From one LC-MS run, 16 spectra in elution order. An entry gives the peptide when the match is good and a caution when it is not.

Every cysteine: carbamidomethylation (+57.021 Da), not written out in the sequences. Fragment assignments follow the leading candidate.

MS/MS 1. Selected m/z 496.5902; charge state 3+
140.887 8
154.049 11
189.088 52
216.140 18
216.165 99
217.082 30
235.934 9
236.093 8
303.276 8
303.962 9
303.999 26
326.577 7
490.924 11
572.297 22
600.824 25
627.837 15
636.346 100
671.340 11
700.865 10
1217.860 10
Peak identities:
- 216.140: y3^2 +QRK
- 600.824: y9^2
- 636.346: y10^2 +A
- 700.865: y11^2 +E
- 217.082: b2 +SE
- 671.340: b6
- 627.837: y10-NH3^2
- 189.088: a2
Top hit: SEAVRQEEQQRK, 90%

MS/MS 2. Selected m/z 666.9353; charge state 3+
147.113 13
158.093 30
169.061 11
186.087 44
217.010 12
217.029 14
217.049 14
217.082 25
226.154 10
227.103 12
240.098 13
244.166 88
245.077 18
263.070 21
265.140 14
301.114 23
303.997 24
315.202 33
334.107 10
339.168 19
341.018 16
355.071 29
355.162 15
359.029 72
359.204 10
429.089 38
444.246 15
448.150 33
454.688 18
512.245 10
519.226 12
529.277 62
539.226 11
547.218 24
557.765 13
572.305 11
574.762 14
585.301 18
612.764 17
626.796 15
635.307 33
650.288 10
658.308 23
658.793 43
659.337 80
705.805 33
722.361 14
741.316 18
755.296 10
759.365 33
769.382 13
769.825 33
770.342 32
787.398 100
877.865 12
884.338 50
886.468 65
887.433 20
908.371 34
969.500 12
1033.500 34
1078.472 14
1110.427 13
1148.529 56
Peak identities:
- 359.204: y3 +PSR
- 585.301: y5 +PE
- 722.361: y6 +H
- 612.764: y12^2
- 705.805: y14^2 +GE
- 741.316: y15^2 +A
- 769.825: y16^2 +G
- 877.865: y18^2 +SE
- 245.077: b2 +DE
- 158.093: y1-NH3
- 217.082: a2
Top hit: DESEGAGESDGAGDHPEPSR, 90%
Probable co-eluting peptide: NADM(+15.99)VQSQEAPK (2+, m/z 667.31): y1 147.113, b2 186.087, y2 244.166, b3 301.114, y3 315.202, y4 444.246, b4 448.150, b5 547.218, y5 572.305, y6 659.337, y7 787.398, y8 886.468, y9 1033.500, y10 1148.529

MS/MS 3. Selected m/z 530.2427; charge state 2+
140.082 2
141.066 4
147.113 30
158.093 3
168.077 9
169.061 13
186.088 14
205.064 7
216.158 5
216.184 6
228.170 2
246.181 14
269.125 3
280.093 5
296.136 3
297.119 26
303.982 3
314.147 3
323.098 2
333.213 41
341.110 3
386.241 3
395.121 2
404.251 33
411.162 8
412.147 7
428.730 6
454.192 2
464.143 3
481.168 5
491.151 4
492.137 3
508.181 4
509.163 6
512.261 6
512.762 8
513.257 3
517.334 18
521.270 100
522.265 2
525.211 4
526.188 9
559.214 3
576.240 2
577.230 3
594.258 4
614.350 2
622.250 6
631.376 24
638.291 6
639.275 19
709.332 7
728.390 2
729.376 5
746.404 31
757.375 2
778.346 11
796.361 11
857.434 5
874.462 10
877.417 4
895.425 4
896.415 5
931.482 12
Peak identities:
- 896.415: y8
- 158.093: y1-NH3
Top hit: YGETYAEAR, 60%

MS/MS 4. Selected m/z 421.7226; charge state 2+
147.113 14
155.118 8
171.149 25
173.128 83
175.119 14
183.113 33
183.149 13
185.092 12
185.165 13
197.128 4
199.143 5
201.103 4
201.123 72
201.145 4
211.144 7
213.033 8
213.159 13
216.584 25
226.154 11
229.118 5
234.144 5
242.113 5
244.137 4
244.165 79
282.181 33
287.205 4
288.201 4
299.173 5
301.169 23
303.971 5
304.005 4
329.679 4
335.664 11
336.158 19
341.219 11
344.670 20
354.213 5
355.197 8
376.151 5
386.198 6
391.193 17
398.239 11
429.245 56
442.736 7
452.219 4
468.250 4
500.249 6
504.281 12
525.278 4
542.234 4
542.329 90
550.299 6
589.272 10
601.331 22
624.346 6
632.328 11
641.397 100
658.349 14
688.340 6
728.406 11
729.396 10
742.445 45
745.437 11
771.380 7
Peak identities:
- 175.119: y1 +R
- 391.193: y3 +SE
- 504.281: y4 +I
- 601.331: y5 +P
- 301.169: y5^2
- 658.349: y6 +G
- 329.679: y6^2
- 185.092: b2 +(+42.01)-AA
- 242.113: b3 +G
Top hit: (+42.01)-AAGPISER, 90%

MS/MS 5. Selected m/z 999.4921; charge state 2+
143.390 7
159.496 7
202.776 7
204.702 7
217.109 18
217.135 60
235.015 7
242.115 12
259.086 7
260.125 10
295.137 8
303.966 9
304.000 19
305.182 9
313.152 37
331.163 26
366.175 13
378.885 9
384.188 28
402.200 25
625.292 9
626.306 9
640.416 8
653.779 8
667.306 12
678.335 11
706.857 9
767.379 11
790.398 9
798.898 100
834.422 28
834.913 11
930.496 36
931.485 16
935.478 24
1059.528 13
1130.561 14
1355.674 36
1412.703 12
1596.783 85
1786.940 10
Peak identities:
- 305.182: y3 +TGK
- 930.496: y9
- 1059.528: y10 +E
- 1130.561: y11 +A
- 1355.674: y14 +PGA
- 678.335: y14^2
- 1412.703: y15 +G
- 706.857: y15^2
- 1596.783: y17 +PS
- 798.898: y17^2
- 834.422: y18^2 +A
- 260.125: b3 +SAT
- 331.163: b4 +A
- 402.200: b5 +A
- 790.398: y17-NH3^2
- 242.115: b3-H2O
- 313.152: b4-H2O
- 384.188: b5-H2O
- 625.292: b8-H2O
Top hit: SATAAPSGPGAAEPTQEGLTGK, 90%

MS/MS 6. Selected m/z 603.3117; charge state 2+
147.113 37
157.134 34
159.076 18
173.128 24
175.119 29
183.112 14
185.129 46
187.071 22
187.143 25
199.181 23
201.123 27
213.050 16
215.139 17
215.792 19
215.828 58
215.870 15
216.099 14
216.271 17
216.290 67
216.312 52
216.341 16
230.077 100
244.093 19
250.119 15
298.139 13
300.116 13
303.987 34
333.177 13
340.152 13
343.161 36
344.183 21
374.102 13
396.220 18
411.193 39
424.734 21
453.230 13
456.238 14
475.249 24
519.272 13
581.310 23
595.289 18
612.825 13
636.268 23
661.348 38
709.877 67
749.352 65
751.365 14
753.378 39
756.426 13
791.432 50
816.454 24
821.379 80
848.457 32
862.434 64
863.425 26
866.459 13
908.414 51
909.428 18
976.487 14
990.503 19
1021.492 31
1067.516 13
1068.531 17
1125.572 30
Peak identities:
- 175.119: y1 +R
- 595.289: y4 +EYQ
- 821.379: y6 +PE
- 411.193: y6^2
- 908.414: y7 +S
- 1021.492: y8 +L
- 185.129: b2 +AL
- 157.134: a2
Top hit: ALLSPEEYQR, 99%
Probable co-eluting peptide: DNILIECEAK (2+, m/z 602.80): y1 147.113, b2 230.077, b3 343.161, y5 636.268, y6 749.352, y7 862.434

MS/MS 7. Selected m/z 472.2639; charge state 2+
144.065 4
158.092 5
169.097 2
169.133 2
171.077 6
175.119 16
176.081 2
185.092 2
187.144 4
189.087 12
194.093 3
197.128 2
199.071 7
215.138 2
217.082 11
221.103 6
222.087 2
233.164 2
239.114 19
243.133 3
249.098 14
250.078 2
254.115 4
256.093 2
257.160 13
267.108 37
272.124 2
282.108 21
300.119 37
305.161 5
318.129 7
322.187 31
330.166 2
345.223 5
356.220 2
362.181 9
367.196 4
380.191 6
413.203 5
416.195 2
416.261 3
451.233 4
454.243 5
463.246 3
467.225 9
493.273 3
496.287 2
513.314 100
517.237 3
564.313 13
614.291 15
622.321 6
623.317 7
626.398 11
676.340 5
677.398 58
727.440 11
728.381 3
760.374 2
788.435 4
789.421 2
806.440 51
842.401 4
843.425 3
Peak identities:
- 175.119: y1 +R
- 345.223: y3 +LG
- 416.261: y4 +A
- 513.314: y5 +P
- 257.160: y5^2
- 626.398: y6 +L
- 727.440: y7 +T
- 217.082: b2 +DT
- 318.129: b3 +T
- 158.092: y1-NH3
- 496.287: y5-NH3
- 199.071: b2-H2O
- 300.119: b3-H2O
- 413.203: b4-H2O
- 189.087: a2
Top hit: DTTLPALGR, 99%
Probable co-eluting peptide: HELIEFR (2+, m/z 472.25): b2 267.108, y2 322.187, b3 380.191, b4 493.273, y4 564.313, b5 622.321, y5 677.398, y6 806.440

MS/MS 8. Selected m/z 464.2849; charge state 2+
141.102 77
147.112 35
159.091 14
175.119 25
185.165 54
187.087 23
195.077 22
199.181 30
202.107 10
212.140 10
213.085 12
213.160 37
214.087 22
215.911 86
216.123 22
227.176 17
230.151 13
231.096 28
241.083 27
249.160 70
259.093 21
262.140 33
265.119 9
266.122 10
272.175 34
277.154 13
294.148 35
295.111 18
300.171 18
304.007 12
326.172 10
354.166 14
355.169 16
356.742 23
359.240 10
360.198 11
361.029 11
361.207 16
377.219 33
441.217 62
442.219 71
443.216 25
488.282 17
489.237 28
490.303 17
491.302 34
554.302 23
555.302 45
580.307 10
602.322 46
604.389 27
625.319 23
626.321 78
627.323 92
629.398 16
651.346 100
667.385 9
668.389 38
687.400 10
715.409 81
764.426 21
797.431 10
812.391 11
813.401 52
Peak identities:
- 175.119: y1 +R
- 360.198: y3 +AN
- 489.237: y4 +E
- 602.322: y5 +L
- 715.409: y6 +L
- 213.160: b2 +VL
- 185.165: a2
Top hit: VLLLEANR, 90%

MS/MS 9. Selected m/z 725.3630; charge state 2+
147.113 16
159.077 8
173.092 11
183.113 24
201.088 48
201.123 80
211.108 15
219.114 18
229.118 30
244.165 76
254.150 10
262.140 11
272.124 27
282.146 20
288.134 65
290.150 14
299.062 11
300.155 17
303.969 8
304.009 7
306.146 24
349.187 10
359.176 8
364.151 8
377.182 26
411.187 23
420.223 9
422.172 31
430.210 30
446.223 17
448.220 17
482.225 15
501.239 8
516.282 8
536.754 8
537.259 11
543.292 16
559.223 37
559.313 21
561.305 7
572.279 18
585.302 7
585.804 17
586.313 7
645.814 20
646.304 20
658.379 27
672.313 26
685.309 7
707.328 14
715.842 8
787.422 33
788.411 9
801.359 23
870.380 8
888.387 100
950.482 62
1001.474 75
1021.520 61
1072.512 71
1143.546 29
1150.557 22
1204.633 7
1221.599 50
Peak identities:
- 147.113: y1 +K
- 244.165: y2 +P
- 446.223: y4 +SD
- 559.313: y5 +L
- 658.379: y6 +V
- 787.422: y7 +E
- 950.482: y8 +Y
- 1021.520: y9 +A
- 1150.557: y10 +E
- 1221.599: y11 +A
- 229.118: b2 +EV
- 300.155: b3 +A
- 211.108: b2-H2O
- 282.146: b3-H2O
- 411.187: b4-H2O
- 482.225: b5-H2O
- 201.123: a2
- 272.124: AEA internal
- 364.151: EAY internal
Top hit: EVAEAYEVLSDPK, 99%
Probable co-eluting peptide: GTFAALSELHCDK (2+, m/z 724.85): b2 159.077, y2 262.140, b3 306.146, b4 377.182, y3 422.172, b5 448.220, b6 561.305, y5 672.313, y6 801.359, y7 888.387, y8 1001.474, y9 1072.512, y10 1143.546

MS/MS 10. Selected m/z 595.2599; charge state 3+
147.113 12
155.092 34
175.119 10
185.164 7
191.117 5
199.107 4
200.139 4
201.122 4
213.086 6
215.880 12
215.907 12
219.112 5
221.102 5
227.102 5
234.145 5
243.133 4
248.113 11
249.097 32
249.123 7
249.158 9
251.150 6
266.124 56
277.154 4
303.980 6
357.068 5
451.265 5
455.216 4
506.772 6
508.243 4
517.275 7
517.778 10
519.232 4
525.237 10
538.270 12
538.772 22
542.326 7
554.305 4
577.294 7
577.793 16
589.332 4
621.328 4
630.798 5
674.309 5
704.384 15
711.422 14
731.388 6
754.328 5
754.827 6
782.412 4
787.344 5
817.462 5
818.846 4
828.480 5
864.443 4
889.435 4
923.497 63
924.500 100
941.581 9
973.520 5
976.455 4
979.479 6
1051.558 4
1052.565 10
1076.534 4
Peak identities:
- 147.113: y1 +K
- 234.145: y2 +S
- 199.107: y3^2 +Y
- 889.435: y7
- 976.455: y8 +S
- 630.798: y10^2 +HF
- 674.309: y11^2 +S
- 754.328: y12^2 +C
- 818.846: y13^2 +E
- 508.243: y4-H2O
- 621.328: y5-H2O
- 249.123: a2
- 754.827: y12^2 iso1
Top hit: FECSHFSSYLEYSK, 90%
Probable co-eluting peptide: HQPDFIYLR (2+, m/z 594.81): y1 175.119, b2 266.124, y3 451.265, y5 711.422, y7 923.497, y8 1051.558

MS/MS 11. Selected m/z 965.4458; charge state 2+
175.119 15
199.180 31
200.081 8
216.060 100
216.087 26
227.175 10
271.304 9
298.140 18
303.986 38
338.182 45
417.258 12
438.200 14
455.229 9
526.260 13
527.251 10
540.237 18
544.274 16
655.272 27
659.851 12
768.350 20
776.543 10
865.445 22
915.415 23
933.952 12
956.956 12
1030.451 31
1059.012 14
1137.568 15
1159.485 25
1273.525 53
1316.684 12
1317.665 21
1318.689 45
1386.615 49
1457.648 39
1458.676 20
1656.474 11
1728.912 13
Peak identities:
- 175.119: y1 +R
- 338.182: y2 +Y
- 540.237: y4 +SD
- 655.272: y5 +D
- 768.350: y6 +L
- 915.415: y7 +F
- 1030.451: y8 +D
- 1159.485: y9 +E
- 1273.525: y10 +N
- 1386.615: y11 +L
- 1457.648: y12 +A
- 544.274: b6
- 455.229: b5-H2O
- 526.260: b6-H2O
- 527.251: b6-NH3
Top hit: LGSSQALNEDFLDSDYR, 99%

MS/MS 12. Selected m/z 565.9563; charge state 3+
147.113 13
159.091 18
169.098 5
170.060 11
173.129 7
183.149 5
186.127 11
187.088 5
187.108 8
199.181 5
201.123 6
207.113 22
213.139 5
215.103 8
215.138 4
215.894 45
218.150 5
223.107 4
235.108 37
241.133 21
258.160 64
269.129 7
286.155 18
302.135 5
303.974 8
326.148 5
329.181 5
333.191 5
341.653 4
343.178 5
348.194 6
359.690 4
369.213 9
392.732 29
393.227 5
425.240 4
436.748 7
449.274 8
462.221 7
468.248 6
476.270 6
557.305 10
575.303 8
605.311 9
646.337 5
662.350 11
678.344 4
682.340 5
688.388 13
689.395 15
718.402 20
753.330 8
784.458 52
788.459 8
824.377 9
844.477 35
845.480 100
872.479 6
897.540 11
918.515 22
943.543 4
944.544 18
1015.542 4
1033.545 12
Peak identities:
- 147.113: y1 +K
- 333.191: y2 +W
- 662.350: y5 +SLE
- 872.479: y7 +PI
- 436.748: y7^2
- 943.543: y8 +A
- 341.653: b6^2
- 753.330: b7 +A
- 824.377: b8 +A
- 682.340: b13^2
- 223.107: y3-NH3^2
- 557.305: y4-H2O
- 159.091: imm(W)
Top hit: CLVHDGAAPISLEWK, 90%
Probable co-eluting peptide: WVGVILDEAK (2+, m/z 565.32): y2 218.150, b2 286.155, b3 343.178, y4 462.221, y5 575.303, y6 688.388, y8 844.477

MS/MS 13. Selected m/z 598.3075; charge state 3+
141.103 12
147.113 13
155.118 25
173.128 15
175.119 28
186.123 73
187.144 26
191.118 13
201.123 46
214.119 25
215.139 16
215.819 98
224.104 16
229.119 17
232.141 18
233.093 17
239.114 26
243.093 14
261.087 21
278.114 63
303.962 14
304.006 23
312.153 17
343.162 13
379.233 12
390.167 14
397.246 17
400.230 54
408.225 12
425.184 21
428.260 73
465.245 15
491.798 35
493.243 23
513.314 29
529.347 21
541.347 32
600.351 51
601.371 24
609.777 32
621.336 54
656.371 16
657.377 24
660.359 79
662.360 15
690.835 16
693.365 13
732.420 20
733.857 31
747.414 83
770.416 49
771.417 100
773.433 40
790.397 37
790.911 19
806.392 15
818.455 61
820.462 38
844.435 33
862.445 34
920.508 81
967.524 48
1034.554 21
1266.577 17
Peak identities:
- 147.113: y1 +K
- 693.365: y5
- 1266.577: y10
- 733.857: y12^2 +SL
- 790.397: y13^2 +I
- 214.119: b2 +NV
- 400.230: y3-NH3
- 186.123: a2
Top hit: NVISLTEDVEEFRNK, 90%

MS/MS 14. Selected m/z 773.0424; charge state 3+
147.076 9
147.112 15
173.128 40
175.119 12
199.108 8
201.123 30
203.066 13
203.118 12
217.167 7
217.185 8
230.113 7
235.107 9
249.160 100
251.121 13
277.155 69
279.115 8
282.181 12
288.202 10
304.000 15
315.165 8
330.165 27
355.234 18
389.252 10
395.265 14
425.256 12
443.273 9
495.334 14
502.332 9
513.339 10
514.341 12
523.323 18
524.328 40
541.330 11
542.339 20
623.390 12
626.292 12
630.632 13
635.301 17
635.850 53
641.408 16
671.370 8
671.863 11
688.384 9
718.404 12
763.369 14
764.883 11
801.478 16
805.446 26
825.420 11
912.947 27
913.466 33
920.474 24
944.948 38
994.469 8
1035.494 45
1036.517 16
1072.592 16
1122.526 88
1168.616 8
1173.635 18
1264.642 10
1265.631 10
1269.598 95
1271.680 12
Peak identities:
- 147.112: y1 +K
- 825.420: y6
- 1168.616: y9 +LET
- 944.948: y15^2
- 994.469: y16^2 +V
- 201.123: b2 +TV
- 330.165: b3 +E
- 1265.631: y10-H2O
- 912.947: y15-CH4SO^2
- 173.128: a2
Top hit: TVEVPM(+15.99)M(+15.99)TLDLETPYFRDK, 90%
Probable co-eluting peptide: YLFSDDSSELTIR (2+, m/z 773.38): y1 175.119, b2 277.155, y2 288.202, y3 389.252, y4 502.332, y6 718.404, y9 1035.494, y10 1122.526, y11 1269.598

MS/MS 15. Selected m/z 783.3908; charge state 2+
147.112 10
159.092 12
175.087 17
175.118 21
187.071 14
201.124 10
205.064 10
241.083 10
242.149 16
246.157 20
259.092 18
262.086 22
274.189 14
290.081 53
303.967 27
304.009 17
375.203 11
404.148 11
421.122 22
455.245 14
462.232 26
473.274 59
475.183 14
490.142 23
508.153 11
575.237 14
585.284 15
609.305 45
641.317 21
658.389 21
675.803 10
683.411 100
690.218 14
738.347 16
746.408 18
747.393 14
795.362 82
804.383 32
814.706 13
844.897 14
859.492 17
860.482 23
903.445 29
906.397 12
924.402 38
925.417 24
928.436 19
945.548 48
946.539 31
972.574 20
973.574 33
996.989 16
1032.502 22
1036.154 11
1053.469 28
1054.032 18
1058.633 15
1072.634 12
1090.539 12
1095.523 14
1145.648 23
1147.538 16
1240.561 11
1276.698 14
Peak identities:
- 147.112: y1 +K
- 473.274: y5
- 683.411: y7 +PL
- 945.548: y9 +YV
- 1058.633: y10 +L
- 1145.648: y11 +S
- 1276.698: y12 +M
- 290.081: b2 +CE
- 421.122: b3 +M
- 508.153: b4 +S
- 201.124: y2-NH3
- 490.142: b4-H2O
- 262.086: a2
Top hit: CEMSLYVPLPASAK, 99%
Probable co-eluting peptide: AFVHWYVGEGM(+15.99)EEGEFSEAR (3+, m/z 782.68): y1 175.118, y2 246.157, y4 462.232, b5 641.317, y6 738.347, y7 795.362, b6 804.383, y8 924.402

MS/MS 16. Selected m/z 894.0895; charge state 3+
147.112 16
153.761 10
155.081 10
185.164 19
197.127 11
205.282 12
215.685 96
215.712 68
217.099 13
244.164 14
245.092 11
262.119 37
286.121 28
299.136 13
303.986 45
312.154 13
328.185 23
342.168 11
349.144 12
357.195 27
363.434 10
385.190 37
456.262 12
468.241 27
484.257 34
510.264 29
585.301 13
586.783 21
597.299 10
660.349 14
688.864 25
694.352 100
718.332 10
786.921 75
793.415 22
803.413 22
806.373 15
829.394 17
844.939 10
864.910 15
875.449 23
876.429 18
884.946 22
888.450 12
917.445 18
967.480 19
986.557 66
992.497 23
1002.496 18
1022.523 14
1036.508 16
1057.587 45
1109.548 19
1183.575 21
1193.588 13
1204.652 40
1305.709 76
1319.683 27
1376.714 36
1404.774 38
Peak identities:
- 147.112: y1 +K
- 510.264: y4 +PHE
- 597.299: y5 +S
- 694.352: y6 +P
- 793.415: y7 +V
- 1036.508: y9 +NE
- 1183.575: y10 +F
- 829.394: y15^2
- 864.910: y16^2 +A
- 262.119: b2 +FN
- 245.092: b2-NH3
Top hit: FNSDLIDFASTSQAFNEVPSPHEK, 90%

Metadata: The sample derives from Bos taurus. The sample: material: hypothalamic arcuate nucleus. Protease for the digest: trypsin. Recorded with HCD fragmentation (instrument: Q Exactive HF).